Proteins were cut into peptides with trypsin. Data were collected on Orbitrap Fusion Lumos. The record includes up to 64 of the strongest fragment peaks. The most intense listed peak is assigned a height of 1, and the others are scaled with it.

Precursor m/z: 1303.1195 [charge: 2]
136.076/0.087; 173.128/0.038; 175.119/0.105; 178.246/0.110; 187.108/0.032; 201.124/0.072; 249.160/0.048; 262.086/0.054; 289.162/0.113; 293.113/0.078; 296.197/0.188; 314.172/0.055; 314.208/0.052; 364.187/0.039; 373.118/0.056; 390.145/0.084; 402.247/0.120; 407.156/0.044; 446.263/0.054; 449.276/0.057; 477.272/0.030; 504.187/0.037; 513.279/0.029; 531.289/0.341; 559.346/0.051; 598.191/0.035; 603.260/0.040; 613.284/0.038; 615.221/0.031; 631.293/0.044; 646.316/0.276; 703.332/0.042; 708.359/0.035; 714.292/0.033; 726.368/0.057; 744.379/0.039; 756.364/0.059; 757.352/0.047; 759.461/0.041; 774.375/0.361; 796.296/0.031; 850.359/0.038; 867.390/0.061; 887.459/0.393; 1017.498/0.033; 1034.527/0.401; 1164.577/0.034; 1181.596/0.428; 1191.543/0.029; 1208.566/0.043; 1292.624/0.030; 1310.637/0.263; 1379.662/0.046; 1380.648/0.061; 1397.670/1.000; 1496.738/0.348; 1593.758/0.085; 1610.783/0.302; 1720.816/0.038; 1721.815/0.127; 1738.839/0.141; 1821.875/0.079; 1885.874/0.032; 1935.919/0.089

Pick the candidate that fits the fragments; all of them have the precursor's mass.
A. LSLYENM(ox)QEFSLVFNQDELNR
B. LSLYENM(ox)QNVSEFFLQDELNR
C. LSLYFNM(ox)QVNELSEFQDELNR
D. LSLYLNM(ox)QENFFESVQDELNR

Best fit: B
b and y ions matched to peaks: 13 for A, 20 for B, 11 for C and 9 for D.

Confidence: 0.99
Peak identities:
| m/z | ion |
|---|---|
| 136.08 | imm Y |
| 173.13 | a(2) |
| 175.12 | y(1) |
| 187.11 | internal VS |
| 201.12 | b(2) |
| 262.09 | internal NM(ox) |
| 289.16 | y(2) |
| 293.11 | internal YE |
| 296.20 | b(3)-H2O |
| 314.21 | b(3) |
| 364.19 | internal SLY |
| 390.15 | internal NM(ox)Q |
| 402.25 | y(3) |
| 407.16 | internal YEN |
| 449.28 | a(4) |
| 477.27 | b(4) |
| 504.19 | internal NM(ox)QN |
| 513.28 | y(4)-H2O |
| 531.29 | y(4) |
| 646.32 | y(5) |
| 703.33 | b(6)-NH3 |
| 756.36 | y(6)-H2O |
| 757.35 | y(6)-NH3 |
| 774.38 | y(6) |
| 850.36 | b(7)-NH3 |
| 867.39 | b(7) |
| 887.46 | y(7) |
| 1017.50 | y(8)-NH3 |
| 1034.53 | y(8) |
| 1164.58 | y(9)-NH3 |
| 1181.60 | y(9) |
| 1191.54 | b(10)-NH3 |
| 1208.57 | b(10) |
| 1292.62 | y(10)-H2O |
| 1310.64 | y(10) |
| 1379.66 | y(11)-H2O |
| 1380.65 | y(11)-NH3 |
| 1397.67 | y(11) |
| 1496.74 | y(12) |
| 1593.76 | y(13)-NH3 |
| 1610.78 | y(13) |
| 1720.82 | y(14)-H2O |
| 1721.82 | y(14)-NH3 |
| 1738.84 | y(14) |
| 1821.88 | y(15)-CH4SO |
| 1885.87 | y(15) |
| 1935.92 | y(16)-CH4SO |